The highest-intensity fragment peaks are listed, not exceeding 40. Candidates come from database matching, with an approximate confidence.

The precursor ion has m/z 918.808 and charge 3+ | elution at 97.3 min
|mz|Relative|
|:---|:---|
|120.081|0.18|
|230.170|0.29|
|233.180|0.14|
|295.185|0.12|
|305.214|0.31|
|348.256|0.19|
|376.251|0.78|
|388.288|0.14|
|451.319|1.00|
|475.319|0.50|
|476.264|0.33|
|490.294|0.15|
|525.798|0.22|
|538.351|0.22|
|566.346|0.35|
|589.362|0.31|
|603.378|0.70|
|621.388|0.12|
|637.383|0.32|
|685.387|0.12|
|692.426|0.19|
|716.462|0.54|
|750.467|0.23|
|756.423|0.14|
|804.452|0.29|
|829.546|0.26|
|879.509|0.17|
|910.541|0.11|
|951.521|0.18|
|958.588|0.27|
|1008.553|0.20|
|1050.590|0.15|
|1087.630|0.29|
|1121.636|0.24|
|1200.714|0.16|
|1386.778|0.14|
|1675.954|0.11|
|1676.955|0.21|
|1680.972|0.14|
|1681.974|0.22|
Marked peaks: 451.319 = y1, 538.351 = y2, 685.387 = y3, 756.423 = y4, 490.294 = b2, 589.362 = b3, 804.452 = b5, 951.521 = b6, 1050.590 = b7, 621.388 = y3-CH4SO, 692.426 = y4-CH4SO, 120.081 = imm(F), 305.214 = intact tag
Top hit: [TMTpro]-NAVSQFVSSMSASADVLAM[Oxidation]SK[TMTpro] - 90%
Elemental formula: C105[13C]14H198N26[15N]4O39S2; Calculated monoisotopic mass: 2753.4225 Da; Backbone bonds with an ion: 9 of 20; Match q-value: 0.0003; Organism: Rattus norvegicus

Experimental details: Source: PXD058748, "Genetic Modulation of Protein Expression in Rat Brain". The analysed material came from Rattus norvegicus. Sample details: material: whole brain. Protease used: trypsin. Fragmentation: HCD; instrument: Orbitrap Fusion.